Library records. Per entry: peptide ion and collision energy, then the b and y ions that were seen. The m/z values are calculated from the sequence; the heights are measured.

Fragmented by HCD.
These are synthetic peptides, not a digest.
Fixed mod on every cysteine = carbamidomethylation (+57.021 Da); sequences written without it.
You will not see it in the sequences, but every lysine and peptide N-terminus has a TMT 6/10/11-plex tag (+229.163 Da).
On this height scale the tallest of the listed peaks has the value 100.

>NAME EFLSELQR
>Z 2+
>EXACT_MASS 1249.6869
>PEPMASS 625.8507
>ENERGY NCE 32
(175.12 | 67) <y1>
(359.21 | 44) <b1>
(416.26 | 44) <y3>
(506.28 | 22) <b2>
(619.37 | 33) <b3>
(632.34 | 11) <y5>
(706.40 | 22) <b4>
(745.42 | 11) <y6>
(835.44 | 100) <b5>
(892.49 | 44) <y7>
(948.52 | 33) <b6>
(1076.58 | 22) <b7>

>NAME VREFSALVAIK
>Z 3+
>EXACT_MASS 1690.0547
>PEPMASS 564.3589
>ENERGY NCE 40
(243.17 | 8) <b2(2+)>
(245.18 | 1) <y2(2+)>
(307.69 | 7) <b3(2+)>
(329.24 | 4) <b1>
(376.28 | 97) <y1>
(381.23 | 4) <b4(2+)>
(424.75 | 21) <b5(2+)>
(460.26 | 50) <b6(2+)>
(485.34 | 3) <b2>
(489.36 | 61) <y2>
(516.81 | 56) <b7(2+)>
(560.40 | 100) <y3>
(566.34 | 29) <b8(2+)>
(601.86 | 17) <b9(2+)>
(614.38 | 2) <b3>
(659.47 | 36) <y4>
(761.45 | 2) <b4>
(772.55 | 8) <y5>
(843.59 | 3) <y6>
(848.48 | 12) <b5>
(919.52 | 37) <b6>
(930.62 | 1) <y7>
(1032.60 | 31) <b7>
(1077.69 | 1) <y8>
(1131.67 | 8) <b8>
(1202.71 | 9) <b9>

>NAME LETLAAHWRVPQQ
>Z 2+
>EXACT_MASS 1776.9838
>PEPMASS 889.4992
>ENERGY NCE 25
(147.08 | 10) <y1>
(343.25 | 51) <b1>
(372.19 | 100) <y3>
(471.26 | 23) <y4>
(472.30 | 57) <b2>
(573.34 | 22) <b3>
(627.36 | 26) <y5>
(654.37 | 44) <b9(2+)>
(686.43 | 41) <b4>
(703.91 | 92) <b10(2+)>
(752.44 | 9) <b11(2+)>
(757.47 | 57) <b5>
(813.44 | 61) <y6>
(816.46 | 99) <b12(2+)>
(828.50 | 53) <b6>
(950.50 | 57) <y7>
(965.56 | 42) <b7>
(1021.53 | 39) <y8>
(1092.57 | 47) <y9>
(1151.64 | 24) <b8>
(1205.65 | 17) <y10>
(1306.70 | 39) <y11>
(1307.74 | 29) <b9>
(1406.81 | 49) <b10>
(1435.74 | 30) <y12>

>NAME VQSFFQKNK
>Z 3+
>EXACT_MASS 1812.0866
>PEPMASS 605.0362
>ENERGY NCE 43
(329.24 | 100) <b1>
(376.28 | 85) <y1>
(424.29 | 6) <y3(2+)>
(457.30 | 50) <b2>
(488.32 | 7) <y4(2+)>
(490.32 | 39) <y2>
(544.33 | 34) <b3>
(561.86 | 11) <y5(2+)>
(635.39 | 5) <y6(2+)>
(662.39 | 8) <b7(2+)>
(678.91 | 14) <y7(2+)>
(691.40 | 20) <b4>
(742.93 | 19) <y8(2+)>
(838.47 | 18) <b5>
(847.58 | 8) <y3>
(966.52 | 16) <b6>
(975.64 | 5) <y4>
(1122.70 | 4) <y5>
(1356.80 | 4) <y7>

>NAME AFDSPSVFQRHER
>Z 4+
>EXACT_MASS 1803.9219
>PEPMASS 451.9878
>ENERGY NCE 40
(175.12 | 48) <y1>
(299.16 | 1) <y4(2+)>
(301.21 | 43) <b1>
(304.16 | 6) <y2>
(363.19 | 2) <y5(2+)>
(385.87 | 1) <y9(3+)>
(436.73 | 12) <y6(2+)>
(441.22 | 14) <y3>
(448.28 | 40) <b2>
(486.26 | 13) <y7(2+)>
(529.78 | 38) <y8(2+)>
(563.30 | 100) <b3>
(578.30 | 20) <y9(2+)>
(597.32 | 1) <y4>
(621.82 | 2) <y10(2+)>
(650.33 | 16) <b4>
(834.42 | 1) <b6>
(872.45 | 2) <y6>

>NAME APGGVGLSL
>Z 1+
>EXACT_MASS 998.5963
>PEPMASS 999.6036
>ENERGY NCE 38
(219.13 | 9) <y2>
(301.21 | 100) <b1>
(398.26 | 5) <b2>
(455.28 | 9) <b3>
(512.30 | 25) <b4>
(611.37 | 10) <b5>
(668.39 | 15) <b6>
(699.40 | 10) <y8>
(781.48 | 5) <b7>
(868.51 | 2) <b8>

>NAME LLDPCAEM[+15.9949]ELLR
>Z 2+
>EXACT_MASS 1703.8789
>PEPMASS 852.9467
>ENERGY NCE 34
(175.12 | 22) <y1>
(288.20 | 3) <y2>
(343.25 | 35) <b1>
(401.29 | 10) <y3>
(456.34 | 17) <b2>
(530.33 | 5) <y4>
(571.37 | 100) <b3>
(668.42 | 3) <b4>
(828.45 | 8) <b5>
(899.49 | 6) <b6>
(1028.53 | 10) <b7>
(1134.53 | 10) <y9>

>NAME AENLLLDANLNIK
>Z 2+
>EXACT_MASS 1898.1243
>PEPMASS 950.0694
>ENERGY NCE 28
(376.28 | 100) <y1>
(657.38 | 50) <b4>
(770.46 | 50) <b5>
(883.55 | 50) <b6>
(901.57 | 100) <y6>
(998.57 | 100) <b7>
(1016.59 | 50) <y7>

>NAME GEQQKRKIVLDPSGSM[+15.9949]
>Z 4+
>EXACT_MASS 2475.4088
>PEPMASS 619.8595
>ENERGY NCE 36
(166.05 | 21) <y1>
(253.09 | 9) <y2>
(310.11 | 2) <y3>
(416.23 | 1) <b2>
(494.19 | 7) <y5>
(585.71 | 3) <b9(3+)>
(623.41 | 4) <b10(3+)>
(661.75 | 100) <b11(3+)>
(694.10 | 3) <b12(3+)>
(723.11 | 10) <b13(3+)>
(742.12 | 18) <b14(3+)>
(771.13 | 5) <b15(3+)>
(992.12 | 2) <b11(2+)>

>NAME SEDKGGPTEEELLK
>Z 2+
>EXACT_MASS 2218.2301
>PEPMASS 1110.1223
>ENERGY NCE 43
(317.20 | 21) <b1>
(376.28 | 100) <y1>
(446.24 | 25) <b2>
(489.36 | 34) <y2>
(561.27 | 87) <b3>
(602.44 | 21) <y3>
(615.84 | 3) <b8(2+)>
(680.36 | 15) <b9(2+)>
(744.88 | 14) <b10(2+)>
(809.40 | 12) <b11(2+)>
(860.53 | 7) <y5>
(918.53 | 13) <b4>
(975.55 | 10) <b5>
(989.57 | 5) <y6>
(1032.57 | 13) <b6>
(1187.67 | 4) <y8>
(1359.72 | 3) <b9>